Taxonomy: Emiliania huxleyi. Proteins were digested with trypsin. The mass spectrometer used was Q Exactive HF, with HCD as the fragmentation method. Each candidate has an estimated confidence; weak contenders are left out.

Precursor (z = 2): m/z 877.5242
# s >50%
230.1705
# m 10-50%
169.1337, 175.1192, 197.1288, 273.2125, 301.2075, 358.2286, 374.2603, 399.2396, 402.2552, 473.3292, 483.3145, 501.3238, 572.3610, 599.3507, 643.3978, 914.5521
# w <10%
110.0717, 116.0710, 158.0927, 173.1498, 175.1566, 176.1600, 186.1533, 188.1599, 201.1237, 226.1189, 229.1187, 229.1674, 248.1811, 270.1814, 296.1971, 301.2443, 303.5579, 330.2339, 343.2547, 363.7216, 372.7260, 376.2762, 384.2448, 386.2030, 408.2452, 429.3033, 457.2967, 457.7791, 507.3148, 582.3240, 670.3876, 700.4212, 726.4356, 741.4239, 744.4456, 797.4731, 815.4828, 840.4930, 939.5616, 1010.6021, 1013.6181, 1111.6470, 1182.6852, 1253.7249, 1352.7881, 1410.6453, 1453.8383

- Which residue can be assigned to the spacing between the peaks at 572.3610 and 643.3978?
  Measured gap 71.0368 versus residue mass 71.0371: a match to alanine (A).

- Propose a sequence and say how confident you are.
  - [TMT6plex]-ATVAATAVVAAPVVER [confident]

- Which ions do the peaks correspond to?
  m/z 175.1192: y1
m/z 599.3507: y5
m/z 670.3876: y6
m/z 741.4239: y7
m/z 840.4930: y8
m/z 939.5616: y9
m/z 1010.6021: y10
m/z 1111.6470: y11
m/z 1182.6852: y12
m/z 1253.7249: y13
m/z 1352.7881: y14
m/z 1453.8383: y15
m/z 301.2075: b1
m/z 402.2552: b2
m/z 501.3238: b3
m/z 572.3610: b4
m/z 643.3978: b5
m/z 744.4456: b6
m/z 815.4828: b7
m/z 914.5521: b8
m/z 1013.6181: b9
m/z 158.0927: y1-17
m/z 386.2030: y3-17
m/z 582.3240: y5-17
m/z 384.2448: b2-18
m/z 483.3145: b3-18
m/z 726.4356: b6-18
m/z 797.4731: b7-18
m/z 273.2125: a1
m/z 374.2603: a2
m/z 473.3292: a3
m/z 169.1337: int. PV-28
m/z 197.1288: int. PV
m/z 201.1237: int. TV
m/z 229.1187: int. VE
m/z 270.1814: int. AVV
m/z 296.1971: int. PVV
m/z 230.1705: tag ion